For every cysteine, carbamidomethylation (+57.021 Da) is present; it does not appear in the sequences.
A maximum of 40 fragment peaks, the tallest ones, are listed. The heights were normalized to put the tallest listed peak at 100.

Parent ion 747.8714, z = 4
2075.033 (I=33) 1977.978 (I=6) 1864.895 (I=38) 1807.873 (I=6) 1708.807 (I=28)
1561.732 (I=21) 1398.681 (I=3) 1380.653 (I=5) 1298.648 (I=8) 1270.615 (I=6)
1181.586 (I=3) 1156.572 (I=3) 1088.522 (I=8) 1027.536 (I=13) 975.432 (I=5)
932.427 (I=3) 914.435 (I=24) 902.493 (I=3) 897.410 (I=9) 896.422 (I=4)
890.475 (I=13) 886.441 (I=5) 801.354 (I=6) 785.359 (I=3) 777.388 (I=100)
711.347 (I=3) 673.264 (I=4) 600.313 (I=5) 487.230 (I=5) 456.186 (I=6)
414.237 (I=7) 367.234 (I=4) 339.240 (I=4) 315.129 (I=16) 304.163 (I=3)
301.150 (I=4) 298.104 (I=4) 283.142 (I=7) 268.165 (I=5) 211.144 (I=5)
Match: ANEWGDKIPIGVFYQNEHIPTFQER
Estimated confidence: 0.99
Modified residues: none | Precursor mass error: -0.0 ppm | Matched intensity: 88% | Bond coverage: 15 of 24 | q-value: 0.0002 | Source protein: 2:oxoacid-ferredoxin oxidoreductase, beta subunit (NVIE_029490, A0A060HW13) | Position in protein: 258-282 | Taxon: Nitrososphaera viennensis | Precursor neutral mass: 2987.456 Da
Peak annotations:
2075.033 (I=33) [y17] 1977.978 (I=6) [y16] 1864.895 (I=38) [y15] 1807.873 (I=6) [y14] 1708.807 (I=28) [y13]
1561.732 (I=21) [y12] 1398.681 (I=3) [y11] 1380.653 (I=5) [y11-18] 1298.648 (I=8) [?] 1270.615 (I=6) [y10]
1181.586 (I=3) [b11] 1156.572 (I=3) [y9] 1088.522 (I=8) [?] 1027.536 (I=13) [y8] 975.432 (I=5) [?]
932.427 (I=3) [?] 914.435 (I=24) [b8] 902.493 (I=3) [?] 897.410 (I=9) [b8-17] 896.422 (I=4) [b8-18]
890.475 (I=13) [y7] 886.441 (I=5) [a8] 801.354 (I=6) [b7] 785.359 (I=3) [?] 777.388 (I=100) [y6]
711.347 (I=3) [?] 673.264 (I=4) [?] 600.313 (I=5) [?] 487.230 (I=5) [int. WGDK] 456.186 (I=6) [?]
414.237 (I=7) [int. GDKI] 367.234 (I=4) [int. PIGV] 339.240 (I=4) [int. KIP] 315.129 (I=16) [b3] 304.163 (I=3) [y2]
301.150 (I=4) [int. GDK] 298.104 (I=4) [b3-17] 283.142 (I=7) [?] 268.165 (I=5) [int. PIG] 211.144 (I=5) [int. IP]

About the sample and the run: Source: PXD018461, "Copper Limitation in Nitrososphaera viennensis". Sample organism: Nitrososphaera viennensis EN76. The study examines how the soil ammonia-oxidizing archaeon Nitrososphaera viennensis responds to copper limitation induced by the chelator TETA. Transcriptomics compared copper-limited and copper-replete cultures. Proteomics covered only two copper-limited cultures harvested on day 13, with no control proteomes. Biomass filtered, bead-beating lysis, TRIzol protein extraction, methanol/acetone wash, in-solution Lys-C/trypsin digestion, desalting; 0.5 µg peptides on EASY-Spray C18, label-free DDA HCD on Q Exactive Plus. Recorded for this sample: strain: EN76; material: cells; treatment: copper limitation (TETA chelator); time: 13 days; extract: TRIzol protein extract. Enzyme: trypsin. The instrument in this experiment was Q Exactive Plus. Multiply charged fragments may be listed at their singly charged m/z, since the data were charge-deconvoluted.